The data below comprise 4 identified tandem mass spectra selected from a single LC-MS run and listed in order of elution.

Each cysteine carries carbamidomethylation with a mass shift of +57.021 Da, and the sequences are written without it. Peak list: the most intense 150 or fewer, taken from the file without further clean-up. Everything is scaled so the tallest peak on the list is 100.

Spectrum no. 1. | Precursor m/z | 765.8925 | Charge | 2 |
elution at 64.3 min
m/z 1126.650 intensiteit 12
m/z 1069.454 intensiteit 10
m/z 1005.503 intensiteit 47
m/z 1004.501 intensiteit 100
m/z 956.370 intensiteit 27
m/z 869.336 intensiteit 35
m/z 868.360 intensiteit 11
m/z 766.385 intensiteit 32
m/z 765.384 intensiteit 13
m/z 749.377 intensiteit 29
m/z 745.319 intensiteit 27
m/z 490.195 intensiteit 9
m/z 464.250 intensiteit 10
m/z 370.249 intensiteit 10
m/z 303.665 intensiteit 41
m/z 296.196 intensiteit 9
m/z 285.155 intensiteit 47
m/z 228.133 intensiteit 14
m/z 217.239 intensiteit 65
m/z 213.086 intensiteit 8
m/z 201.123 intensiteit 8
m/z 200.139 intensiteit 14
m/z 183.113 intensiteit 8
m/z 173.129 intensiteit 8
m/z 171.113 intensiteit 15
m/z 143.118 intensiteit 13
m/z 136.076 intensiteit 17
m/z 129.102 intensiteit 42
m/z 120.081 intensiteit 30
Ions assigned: y1-H2O 129.102 | Imm-Y 136.076 | a2 143.118 | b2 171.113 | b3 285.155 | internal PNYD 490.195 | y6 749.377 | y9 1004.501 | y9 iso1 1005.503
Ranking:
1) GLNLEPGTPNYDIK [probable, 90%]

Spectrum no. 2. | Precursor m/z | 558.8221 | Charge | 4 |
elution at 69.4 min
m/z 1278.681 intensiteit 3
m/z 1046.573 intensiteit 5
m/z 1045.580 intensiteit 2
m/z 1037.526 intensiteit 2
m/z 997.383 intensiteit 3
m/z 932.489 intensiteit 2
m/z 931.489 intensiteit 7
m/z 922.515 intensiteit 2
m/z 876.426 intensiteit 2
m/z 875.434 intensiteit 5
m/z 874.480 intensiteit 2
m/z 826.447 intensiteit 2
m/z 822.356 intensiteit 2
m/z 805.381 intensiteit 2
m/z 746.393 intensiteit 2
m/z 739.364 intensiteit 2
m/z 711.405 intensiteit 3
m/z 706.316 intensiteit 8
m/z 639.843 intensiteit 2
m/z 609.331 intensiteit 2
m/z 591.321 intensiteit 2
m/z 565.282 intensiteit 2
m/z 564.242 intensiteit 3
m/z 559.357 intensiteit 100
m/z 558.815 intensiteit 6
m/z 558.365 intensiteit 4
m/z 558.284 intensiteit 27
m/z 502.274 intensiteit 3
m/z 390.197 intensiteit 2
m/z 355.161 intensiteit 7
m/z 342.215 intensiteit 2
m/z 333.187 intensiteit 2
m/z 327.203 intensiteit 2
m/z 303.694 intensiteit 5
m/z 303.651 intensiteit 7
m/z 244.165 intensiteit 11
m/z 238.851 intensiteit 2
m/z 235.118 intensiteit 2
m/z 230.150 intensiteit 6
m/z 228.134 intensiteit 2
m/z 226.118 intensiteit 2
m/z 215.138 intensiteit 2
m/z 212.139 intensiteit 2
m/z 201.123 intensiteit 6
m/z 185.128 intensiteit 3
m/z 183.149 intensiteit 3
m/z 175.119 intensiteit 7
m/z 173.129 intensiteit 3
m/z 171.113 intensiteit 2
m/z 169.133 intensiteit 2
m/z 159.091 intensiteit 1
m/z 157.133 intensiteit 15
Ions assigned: a2 157.133 | b2 185.128 | y2 244.165 | internal LNV 327.203 | internal PEQ 355.161 | y10^2 591.321 | y11^2 639.843 | y6 711.405 | y7 874.480 | y8 931.489 | y8 iso1 932.489 | y11 1278.681
Ranking:
1) AITKLNVITPHIGYPEQLPK [probable, 90%]

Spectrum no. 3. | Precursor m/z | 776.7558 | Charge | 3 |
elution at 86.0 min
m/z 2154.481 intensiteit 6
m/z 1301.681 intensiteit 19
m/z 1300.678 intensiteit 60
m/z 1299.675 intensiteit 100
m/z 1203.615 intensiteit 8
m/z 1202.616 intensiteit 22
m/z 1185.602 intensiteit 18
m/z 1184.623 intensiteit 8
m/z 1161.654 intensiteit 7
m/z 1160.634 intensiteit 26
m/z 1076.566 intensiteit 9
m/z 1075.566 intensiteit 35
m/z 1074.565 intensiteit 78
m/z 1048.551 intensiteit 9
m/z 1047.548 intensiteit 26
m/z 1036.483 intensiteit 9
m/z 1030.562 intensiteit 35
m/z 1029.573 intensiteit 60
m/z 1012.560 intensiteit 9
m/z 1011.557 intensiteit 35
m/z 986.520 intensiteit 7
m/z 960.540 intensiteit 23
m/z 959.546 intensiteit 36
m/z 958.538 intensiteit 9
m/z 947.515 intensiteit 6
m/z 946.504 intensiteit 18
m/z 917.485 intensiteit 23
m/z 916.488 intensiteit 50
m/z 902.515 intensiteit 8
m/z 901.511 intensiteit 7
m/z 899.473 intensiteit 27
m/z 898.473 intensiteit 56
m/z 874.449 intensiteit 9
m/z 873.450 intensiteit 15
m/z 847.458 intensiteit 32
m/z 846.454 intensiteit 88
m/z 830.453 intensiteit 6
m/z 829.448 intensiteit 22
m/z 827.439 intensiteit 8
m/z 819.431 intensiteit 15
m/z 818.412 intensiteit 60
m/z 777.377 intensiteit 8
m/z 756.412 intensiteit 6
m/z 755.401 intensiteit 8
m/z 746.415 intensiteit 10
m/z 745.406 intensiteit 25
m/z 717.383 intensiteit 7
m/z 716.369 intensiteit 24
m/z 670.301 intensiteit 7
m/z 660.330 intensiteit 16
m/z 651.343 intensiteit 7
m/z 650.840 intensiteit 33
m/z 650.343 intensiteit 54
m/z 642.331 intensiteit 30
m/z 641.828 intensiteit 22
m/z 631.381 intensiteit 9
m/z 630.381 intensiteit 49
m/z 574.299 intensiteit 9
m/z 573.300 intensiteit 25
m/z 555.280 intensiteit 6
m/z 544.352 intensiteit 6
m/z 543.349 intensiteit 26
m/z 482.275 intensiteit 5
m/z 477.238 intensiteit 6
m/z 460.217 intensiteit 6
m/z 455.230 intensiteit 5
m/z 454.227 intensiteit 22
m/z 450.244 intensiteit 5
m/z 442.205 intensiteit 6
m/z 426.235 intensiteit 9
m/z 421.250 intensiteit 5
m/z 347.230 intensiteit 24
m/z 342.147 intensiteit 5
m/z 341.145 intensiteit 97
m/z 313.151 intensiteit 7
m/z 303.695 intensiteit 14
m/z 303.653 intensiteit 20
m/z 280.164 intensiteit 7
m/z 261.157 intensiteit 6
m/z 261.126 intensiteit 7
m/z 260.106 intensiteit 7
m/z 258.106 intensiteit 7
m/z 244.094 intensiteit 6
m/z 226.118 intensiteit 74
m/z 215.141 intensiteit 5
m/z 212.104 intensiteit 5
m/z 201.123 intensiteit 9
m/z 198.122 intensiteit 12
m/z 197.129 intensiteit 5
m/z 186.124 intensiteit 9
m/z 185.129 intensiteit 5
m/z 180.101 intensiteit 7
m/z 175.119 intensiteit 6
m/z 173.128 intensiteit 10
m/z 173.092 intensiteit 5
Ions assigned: internal LS-CO 173.128 | internal GK 186.124 | internal PV 197.129 | internal PQ-CO 198.122 | internal LS 201.123 | y4-NH3^2 215.141 | internal PQ 226.118 | internal QD 244.094 | internal FL 261.157 | internal PGAS 313.151 | internal PQD 341.145 | internal PQD iso1 342.147 | y3 347.230 | internal SIPQ 426.235 | internal IPQD 454.227 | internal IPQD iso1 455.230 | internal PGASF 460.217 | b6 482.275 | y5 543.349 | y5 iso1 544.352 | internal PQDIT 555.280 | internal PGASFL 573.300 | internal PGASFL iso1 574.299 | y6 630.381 | y6 iso1 631.381 | y12-NH3^2 641.828 | y12-NH3^2 iso1 642.331 | y12^2 650.343 | y12^2 iso1 650.840 | y12^2 iso2 651.343 | internal PQDITD 670.301 | b8 716.369 | y7 745.406 | y7 iso1 746.415 | b9 829.448 | b9 iso1 830.453 | y8 846.454 | y8 iso1 847.458 | b10-H2O 898.473 | b10-H2O iso1 899.473 | b10 916.488 | b10 iso1 917.485 | y9 959.546 | b11-H2O 1011.557 | b11-H2O iso1 1012.560 | b11 1029.573 | y10 1074.565 | y10 iso1 1075.566 | y10 iso2 1076.566 | y11-H2O 1184.623 | y11-NH3 1185.602 | y11 1202.616 | y11 iso1 1203.615 | y12 1299.675 | y12 iso1 1300.678 | y12 iso2 1301.681
Ranking:
1) AGKPGASFLSIPQDITDSPVTVK [confident, 99%]

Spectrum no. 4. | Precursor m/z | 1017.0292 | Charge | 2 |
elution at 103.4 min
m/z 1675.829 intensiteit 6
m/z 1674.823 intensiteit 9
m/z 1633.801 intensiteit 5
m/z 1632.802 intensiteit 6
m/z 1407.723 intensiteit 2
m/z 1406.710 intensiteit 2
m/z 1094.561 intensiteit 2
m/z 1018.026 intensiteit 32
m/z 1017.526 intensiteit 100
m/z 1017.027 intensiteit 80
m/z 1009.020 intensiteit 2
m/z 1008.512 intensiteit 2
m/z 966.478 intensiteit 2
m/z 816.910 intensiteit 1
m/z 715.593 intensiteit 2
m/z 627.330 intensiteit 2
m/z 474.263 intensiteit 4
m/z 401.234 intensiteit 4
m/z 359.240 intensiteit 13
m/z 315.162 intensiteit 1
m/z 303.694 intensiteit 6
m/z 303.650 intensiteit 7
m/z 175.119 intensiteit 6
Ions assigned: y1 175.119 | y3 359.240 | b3 401.234 | y4 474.263 | b5 627.330 | y14^2 816.910 | y8 966.478 | precursor-NH3^2 1008.512 | precursor-NH3^2 iso1 1009.020 | precursor^2 1017.027 | precursor^2 iso1 1017.526 | precursor^2 iso2 1018.026 | y9 1094.561 | y12 1406.710 | y12 iso1 1407.723 | y14 1632.802 | y14 iso1 1633.801 | b14 1674.823 | b14 iso1 1675.829
Ranking:
1) LMRPEAQIQSYIEDALR [probable, 90%]

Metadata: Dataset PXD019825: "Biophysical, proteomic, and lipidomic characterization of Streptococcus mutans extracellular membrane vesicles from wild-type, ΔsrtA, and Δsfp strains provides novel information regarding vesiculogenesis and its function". Derived from Streptococcus mutans serotype C. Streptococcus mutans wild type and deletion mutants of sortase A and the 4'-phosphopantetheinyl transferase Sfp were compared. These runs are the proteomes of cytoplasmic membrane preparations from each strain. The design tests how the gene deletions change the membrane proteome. Recorded for this sample: material: cytoplasmic membrane; medium: Terleckyj defined medium; genotype: wild type. The enzyme used for digestion was trypsin. Instrument of acquisition: Q Exactive HF.